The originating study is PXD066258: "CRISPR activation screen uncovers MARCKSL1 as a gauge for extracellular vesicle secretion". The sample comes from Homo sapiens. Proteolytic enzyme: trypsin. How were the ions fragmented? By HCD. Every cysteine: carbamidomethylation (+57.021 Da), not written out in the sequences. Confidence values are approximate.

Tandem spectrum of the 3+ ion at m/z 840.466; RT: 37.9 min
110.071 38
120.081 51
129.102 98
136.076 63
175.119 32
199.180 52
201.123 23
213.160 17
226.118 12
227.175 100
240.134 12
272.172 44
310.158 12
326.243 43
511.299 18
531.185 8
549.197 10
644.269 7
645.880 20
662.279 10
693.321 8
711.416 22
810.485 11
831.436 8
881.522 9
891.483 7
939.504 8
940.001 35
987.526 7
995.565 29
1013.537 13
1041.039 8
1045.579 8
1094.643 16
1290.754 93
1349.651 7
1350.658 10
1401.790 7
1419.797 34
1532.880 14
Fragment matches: 110.071 imm(H), 129.102 y1-18, 199.180 a2, 201.123 int IS, 213.160 int LV, 227.175 b2, 326.243 b3, 511.299 y4, 645.880 y12^2, 711.416 y6, 810.485 y7, 881.522 y8, 987.526 b10, 995.565 y9, 1041.039 y20^2, 1094.643 y10, 1290.754 y12, 1401.790 y13-18, 1419.797 y13, 1532.880 y14
Shortlist:
- ILVISADSGMIEPVVNAVSIHQVK 99%
Modified residues: none
Calculated mass: 2518.3829 Da
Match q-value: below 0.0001
Protein's organism: Homo sapiens
Measured neutral mass: 2518.376 Da